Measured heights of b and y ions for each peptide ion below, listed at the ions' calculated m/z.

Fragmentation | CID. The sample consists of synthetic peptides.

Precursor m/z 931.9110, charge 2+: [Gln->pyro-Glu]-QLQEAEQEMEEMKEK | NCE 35
(276.155 7) = y2
(353.182 72) = b3
(404.250 21) = y3
(462.712 1) = y7++
(482.225 81) = b4
(535.291 63) = y4
(553.262 59) = b5
(591.262 4) = y9++
(655.784 6) = y10++
(664.333 59) = y5
(682.304 34) = b6
(691.302 54) = y11++
(755.824 37) = y12++
(793.376 65) = y6
(794.337 13) = b13++
(810.363 20) = b7
(819.853 11) = y13++
(858.858 4) = b14++
(876.395 4) = y14++
(924.417 50) = y7
(939.405 63) = b8
(1053.459 92) = y8
(1070.446 14) = b9
(1181.518 92) = y9
(1199.489 10) = b10
(1310.560 100) = y10
(1328.531 8) = b11
(1381.597 60) = y11
(1459.572 1) = b12
(1510.640 17) = y12
(1716.709 21) = b14

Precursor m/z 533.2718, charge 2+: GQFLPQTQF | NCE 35
(166.086 10) = y1
(294.145 2) = y2
(333.156 9) = b3
(395.193 2) = y3
(446.240 78) = b4
(543.293 2) = b5
(620.304 100) = y5
(671.351 6) = b6
(733.388 2) = y6
(772.399 2) = b7
(900.457 10) = b8

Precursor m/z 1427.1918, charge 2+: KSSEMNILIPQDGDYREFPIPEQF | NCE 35
(520.240 4) = y4
(563.249 1) = b5
(677.292 2) = b6
(730.377 2) = y6
(790.376 7) = b7
(877.445 2) = y7
(903.460 11) = b8
(988.973 4) = b17++
(1016.544 62) = b9
(1111.033 1) = b19++
(1162.589 2) = y9
(1167.575 13) = b20++
(1241.656 1) = b11
(1280.623 6) = b22++
(1319.628 3) = y22++
(1325.652 29) = y10
(1344.652 5) = b23++
(1356.683 16) = b12
(1497.701 28) = y12
(1528.731 9) = b14
(1612.728 2) = y13
(1837.839 100) = y15
(1950.923 8) = y16
(1976.938 1) = b17

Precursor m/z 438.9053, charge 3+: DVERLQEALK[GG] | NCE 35
(187.624 2) = y2++
(215.103 15) = b2
(223.142 1) = y3++
(250.627 2) = b4++
(261.156 26) = y1
(287.663 1) = y4++
(344.145 2) = b3
(351.693 1) = y5++
(371.198 12) = b6++
(374.240 20) = y2
(408.235 1) = y6++
(445.277 3) = y3
(471.238 28) = b8++
(486.285 8) = y7++
(500.246 2) = b4
(527.780 15) = b9++
(550.807 100) = y8++
(574.320 8) = y4
(600.341 7) = y9++
(613.330 2) = b5
(741.389 2) = b6
(870.432 1) = b7
(941.469 3) = b8

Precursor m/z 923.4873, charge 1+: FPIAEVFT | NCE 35
(358.213 4) = b3
(366.202 1) = y3
(429.250 4) = b4
(495.245 4) = y4
(558.292 21) = b5
(566.282 3) = y5
(657.361 100) = b6
(679.366 1) = y6
(776.419 27) = y7
(804.429 99) = b7

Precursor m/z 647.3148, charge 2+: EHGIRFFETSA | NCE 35
(267.109 8) = b2
(278.135 11) = y3
(324.130 2) = b3
(370.696 5) = b6++
(407.177 10) = y4
(429.211 5) = y7++
(437.214 4) = b4
(444.230 12) = b7++
(485.753 6) = y8++
(508.751 37) = b8++
(514.264 13) = y9++
(554.246 14) = y5
(559.275 71) = b9++
(582.793 14) = y10++
(593.315 100) = b5
(602.791 52) = b10++
(701.314 15) = y6
(740.384 38) = b6
(857.415 14) = y7
(887.452 30) = b7
(970.499 2) = y8
(1016.495 40) = b8
(1027.521 29) = y9
(1117.542 8) = b9
(1164.580 2) = y10

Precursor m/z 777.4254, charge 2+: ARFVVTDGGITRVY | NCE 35
(228.146 1) = b2
(375.214 2) = b3
(474.282 2) = b4
(538.298 2) = y4
(573.351 5) = b5
(637.354 29) = b12++
(663.856 2) = y12++
(674.398 6) = b6
(686.888 9) = b13++
(708.404 3) = y6
(741.907 2) = y13++
(765.425 100) = y7
(789.425 95) = b7
(846.447 1) = b8
(880.452 8) = y8
(903.468 3) = b9
(981.500 9) = y9
(1016.552 5) = b10
(1080.568 8) = y10
(1117.600 2) = b11
(1179.637 3) = y11
(1326.705 8) = y12

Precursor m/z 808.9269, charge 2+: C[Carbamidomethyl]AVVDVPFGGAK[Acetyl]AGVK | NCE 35
(303.203 2) = y3
(331.143 14) = b3
(374.240 2) = y4
(430.212 7) = b4
(544.345 2) = y5
(545.239 17) = b5
(615.382 2) = y6
(643.859 2) = y13++
(644.307 29) = b6
(672.404 2) = y7
(693.393 4) = y14++
(729.425 5) = y8
(735.874 3) = b15++
(741.360 1) = b7
(876.494 2) = y9
(888.428 2) = b8
(945.450 2) = b9
(973.547 100) = y10
(1002.471 2) = b10
(1072.615 13) = y11
(1073.508 5) = b11
(1187.642 22) = y12
(1243.614 3) = b12
(1286.710 14) = y13
(1314.651 3) = b13
(1385.779 3) = y14
(1470.741 4) = b15

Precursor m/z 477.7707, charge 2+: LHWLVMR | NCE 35
(175.119 3) = y1
(251.150 47) = b2
(306.159 3) = y2
(405.228 6) = y3
(421.229 34) = y6++
(437.230 13) = b3
(518.312 16) = y4
(550.314 3) = b4
(649.382 3) = b5
(704.391 100) = y5
(780.423 2) = b6
(841.450 1) = y6

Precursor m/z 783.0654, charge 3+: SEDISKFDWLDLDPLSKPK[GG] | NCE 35
(243.655 5) = y3++
(261.156 16) = y1
(287.171 2) = y4++
(332.109 23) = b3
(343.713 11) = y5++
(358.208 88) = y2
(392.240 100) = y6++
(404.198 2) = b7++
(445.193 10) = b4
(449.753 13) = y7++
(486.303 30) = y3
(506.295 10) = y8++
(532.225 9) = b5
(554.751 12) = b9++
(563.809 12) = y9++
(573.336 73) = y4
(611.293 13) = b10++
(620.351 9) = y10++
(660.320 21) = b6
(668.806 42) = b11++
(686.420 43) = y5
(713.390 12) = y11++
(725.348 35) = b12++
(770.904 23) = y12++
(783.472 1) = y6
(807.388 10) = b7
(831.388 13) = b14++
(844.438 12) = y13++
(887.930 16) = b15++
(898.499 67) = y7
(908.486 9) = y14++
(922.415 31) = b8
(931.446 13) = b16++
(952.002 25) = y15++
(995.494 16) = b17++
(1008.544 12) = y16++
(1011.583 14) = y8
(1044.020 14) = b18++
(1066.057 19) = y17++
(1108.495 26) = b9
(1126.610 10) = y9
(1130.578 5) = y18++
(1221.579 25) = b10
(1239.694 2) = y10
(1336.606 20) = b11
(1449.690 8) = b12
(1564.717 42) = b13

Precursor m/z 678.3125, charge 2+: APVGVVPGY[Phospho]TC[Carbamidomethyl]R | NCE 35
(268.166 2) = b3
(325.187 6) = b4
(417.154 3) = y6++
(424.255 16) = b5
(436.197 1) = y3
(466.688 1) = y7++
(523.324 37) = b6
(594.268 1) = y10++
(620.377 1) = b7
(642.794 5) = y11++
(736.248 3) = y5
(833.301 100) = y6
(932.370 32) = y7
(1031.438 3) = y8
(1088.459 11) = y9
(1187.528 3) = y10